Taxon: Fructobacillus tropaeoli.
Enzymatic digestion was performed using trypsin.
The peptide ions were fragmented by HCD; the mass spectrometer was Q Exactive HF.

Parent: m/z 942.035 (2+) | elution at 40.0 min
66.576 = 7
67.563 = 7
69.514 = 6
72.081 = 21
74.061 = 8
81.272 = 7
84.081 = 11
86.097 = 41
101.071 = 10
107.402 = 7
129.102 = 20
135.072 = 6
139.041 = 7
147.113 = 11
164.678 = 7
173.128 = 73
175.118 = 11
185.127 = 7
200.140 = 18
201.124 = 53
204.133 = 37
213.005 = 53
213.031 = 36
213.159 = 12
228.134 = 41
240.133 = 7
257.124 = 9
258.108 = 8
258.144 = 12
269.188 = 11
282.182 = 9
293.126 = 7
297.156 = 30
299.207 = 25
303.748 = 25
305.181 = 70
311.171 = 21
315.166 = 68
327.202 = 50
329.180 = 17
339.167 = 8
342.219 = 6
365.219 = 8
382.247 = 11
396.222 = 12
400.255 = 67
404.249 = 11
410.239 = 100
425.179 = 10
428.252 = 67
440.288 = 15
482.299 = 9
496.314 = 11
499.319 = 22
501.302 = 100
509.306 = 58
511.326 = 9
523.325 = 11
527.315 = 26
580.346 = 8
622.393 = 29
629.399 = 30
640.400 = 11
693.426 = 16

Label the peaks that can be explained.
  147.113 y1 +K
  204.133 y2 +G
  305.181 y3 +T
  404.249 y4 +V
  501.302 y5 +P
  629.399 y6 +K
  201.124 b2 +TV
  258.144 b3 +G
  315.166 b4 +G
  428.252 b5 +I
  527.315 b6 +V
  640.400 b7 +L
  129.102 y1-H2O
  240.133 b3-H2O
  297.156 b4-H2O
  410.239 b5-H2O
  509.306 b6-H2O
  622.393 b7-H2O
  693.426 b8-H2O
  74.061 a1
  173.128 a2
  400.255 a5
  499.319 a6
  185.127 LA internal
  213.159 IV internal
  228.134 GGI internal
  257.124 AAN internal
  258.108 QE internal
  327.202 VGGI internal
  72.081 immonium V
  84.081 immonium K-NH3
  86.097 immonium L/I
  101.071 immonium Q

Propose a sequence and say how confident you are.
* TVGGIVLAANTQEKPVTGK: secure, 99%

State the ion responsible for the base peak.
For m/z 410.239, the assignment is b5-H2O: the first 5 residues (TVGGI), charge 1+ after loss of water.

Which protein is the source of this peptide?
Co-chaperonin GroES (groES, A0A3F3H1A1), residues 20 to 38.

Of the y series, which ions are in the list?
y1, y2, y3, y4, y5 and y6.